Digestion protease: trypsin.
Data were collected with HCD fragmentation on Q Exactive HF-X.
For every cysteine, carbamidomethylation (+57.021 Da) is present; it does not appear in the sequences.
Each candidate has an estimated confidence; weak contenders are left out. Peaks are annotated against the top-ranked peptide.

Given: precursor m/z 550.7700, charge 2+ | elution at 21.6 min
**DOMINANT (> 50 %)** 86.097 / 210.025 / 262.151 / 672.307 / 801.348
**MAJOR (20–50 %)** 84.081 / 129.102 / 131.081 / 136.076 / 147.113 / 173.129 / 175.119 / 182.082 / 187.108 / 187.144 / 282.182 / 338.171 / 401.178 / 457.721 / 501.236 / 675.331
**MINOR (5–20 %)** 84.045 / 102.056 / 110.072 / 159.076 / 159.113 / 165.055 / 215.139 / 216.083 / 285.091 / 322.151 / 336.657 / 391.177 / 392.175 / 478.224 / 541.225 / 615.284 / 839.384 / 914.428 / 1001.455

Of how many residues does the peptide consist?
It has 10 residues.

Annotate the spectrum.
y1 +R = 175.119; y2 +S = 262.151; y4 +TD = 478.224; y5 +H = 615.284; y6 +G = 672.307; y6(2+) = 336.657; y7 +E = 801.348; y7(2+) = 401.178; y8 +I = 914.428; y8(2+) = 457.721; y9(2+) +S = 501.236; b2 +VS = 187.108; b8 = 839.384; y7-H2O(2+) = 392.175; b3-H2O = 282.182; a2 = 159.113; E-H2O immonium = 84.045; L/I immonium = 86.097; E immonium = 102.056; H immonium = 110.072

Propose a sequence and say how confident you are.
VSIEGHTDSR 99%

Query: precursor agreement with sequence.
That is an error of -0.3 ppm, since the calculated m/z is 550.7702.

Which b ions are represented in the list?
b2 and b8.

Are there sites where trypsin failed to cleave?
Missed sites: 0.

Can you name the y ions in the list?
y1, y2, y4, y5, y6, y7, y8 and y9.